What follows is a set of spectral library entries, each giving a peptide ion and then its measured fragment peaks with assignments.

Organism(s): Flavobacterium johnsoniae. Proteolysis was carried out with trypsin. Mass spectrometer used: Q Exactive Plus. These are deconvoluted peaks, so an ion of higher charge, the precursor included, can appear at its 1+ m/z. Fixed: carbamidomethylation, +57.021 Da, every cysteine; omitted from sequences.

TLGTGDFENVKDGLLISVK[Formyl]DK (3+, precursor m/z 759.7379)
159.077 3 int GT
159.091 4
159.113 9 int SV-CO
173.128 3
187.109 3 int SV
187.144 100 a2
199.181 3
215.139 22 b2
233.129 5
242.150 3
261.125 3
262.139 3 y2
272.160 5 b3
299.061 14
310.176 2
355.068 4
359.029 6
389.181 3
415.035 4
418.230 10 y3
429.086 3
517.299 5 y4
604.331 23 y5
717.413 14 y6
778.350 3
795.385 3
802.327 2
830.498 6 y7
866.984 8 y15++
1000.598 8 y9
1003.517 4 y18++
1004.032 6
1024.026 4
1115.627 13 y10
1243.723 13 y11
1342.803 3 y12
1733.947 11
1904.997 24 y17
2045.066 17 y19-H2O
2063.066 100 y19
Reliability: good, 90%